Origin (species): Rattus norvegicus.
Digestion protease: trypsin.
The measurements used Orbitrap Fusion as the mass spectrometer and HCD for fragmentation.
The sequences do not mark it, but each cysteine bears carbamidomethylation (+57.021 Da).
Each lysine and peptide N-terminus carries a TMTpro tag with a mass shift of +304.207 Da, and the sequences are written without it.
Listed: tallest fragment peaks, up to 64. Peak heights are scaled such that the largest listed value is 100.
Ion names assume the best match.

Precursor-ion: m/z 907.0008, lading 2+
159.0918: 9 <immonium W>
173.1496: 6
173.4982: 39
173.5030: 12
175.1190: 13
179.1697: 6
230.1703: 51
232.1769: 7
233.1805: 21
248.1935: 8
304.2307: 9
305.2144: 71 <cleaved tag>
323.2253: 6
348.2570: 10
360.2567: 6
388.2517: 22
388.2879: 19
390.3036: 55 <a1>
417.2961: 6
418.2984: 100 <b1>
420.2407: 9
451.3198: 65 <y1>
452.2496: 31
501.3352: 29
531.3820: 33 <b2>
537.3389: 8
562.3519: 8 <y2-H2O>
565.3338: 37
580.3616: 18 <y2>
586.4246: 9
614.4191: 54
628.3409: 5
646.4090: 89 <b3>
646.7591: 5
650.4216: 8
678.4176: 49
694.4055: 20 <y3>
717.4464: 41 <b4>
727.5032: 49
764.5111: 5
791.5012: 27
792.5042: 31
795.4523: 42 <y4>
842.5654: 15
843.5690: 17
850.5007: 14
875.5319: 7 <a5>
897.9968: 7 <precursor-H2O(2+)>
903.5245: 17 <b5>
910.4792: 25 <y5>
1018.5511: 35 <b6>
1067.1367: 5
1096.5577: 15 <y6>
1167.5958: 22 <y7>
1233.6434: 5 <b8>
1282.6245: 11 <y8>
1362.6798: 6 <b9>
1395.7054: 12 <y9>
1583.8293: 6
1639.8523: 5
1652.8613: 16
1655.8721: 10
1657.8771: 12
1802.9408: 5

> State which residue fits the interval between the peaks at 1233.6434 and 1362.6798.
That is a gap of 129.0364, so it matches glutamate (E) (residue mass 129.0426).

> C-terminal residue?
K, that is, lysine.

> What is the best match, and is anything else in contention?
ILDAWDTNEK - 0.99